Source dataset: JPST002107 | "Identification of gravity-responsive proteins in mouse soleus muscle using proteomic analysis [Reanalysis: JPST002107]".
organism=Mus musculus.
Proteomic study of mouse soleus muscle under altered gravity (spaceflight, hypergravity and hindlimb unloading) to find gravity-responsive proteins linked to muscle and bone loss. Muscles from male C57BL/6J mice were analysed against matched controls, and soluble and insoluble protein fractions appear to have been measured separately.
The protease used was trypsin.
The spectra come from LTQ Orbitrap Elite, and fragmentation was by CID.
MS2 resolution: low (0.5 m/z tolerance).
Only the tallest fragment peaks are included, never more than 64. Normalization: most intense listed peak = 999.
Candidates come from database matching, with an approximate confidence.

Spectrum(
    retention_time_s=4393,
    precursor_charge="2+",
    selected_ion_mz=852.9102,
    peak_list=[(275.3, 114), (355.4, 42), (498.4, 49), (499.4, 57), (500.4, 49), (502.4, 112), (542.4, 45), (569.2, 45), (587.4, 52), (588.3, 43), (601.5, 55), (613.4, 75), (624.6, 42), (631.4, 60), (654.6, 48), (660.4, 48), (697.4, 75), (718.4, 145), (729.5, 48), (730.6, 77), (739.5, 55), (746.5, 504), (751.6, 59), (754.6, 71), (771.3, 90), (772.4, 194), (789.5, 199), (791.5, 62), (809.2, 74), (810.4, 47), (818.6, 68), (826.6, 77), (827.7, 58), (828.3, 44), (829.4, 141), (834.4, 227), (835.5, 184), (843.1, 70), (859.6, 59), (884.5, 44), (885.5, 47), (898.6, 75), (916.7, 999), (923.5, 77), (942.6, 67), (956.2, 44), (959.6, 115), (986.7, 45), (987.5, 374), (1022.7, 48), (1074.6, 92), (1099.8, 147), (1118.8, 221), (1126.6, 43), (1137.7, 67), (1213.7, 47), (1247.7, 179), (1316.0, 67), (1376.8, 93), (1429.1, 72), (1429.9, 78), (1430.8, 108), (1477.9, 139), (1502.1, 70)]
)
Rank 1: unidentified
Observed mass: 1703.806 Da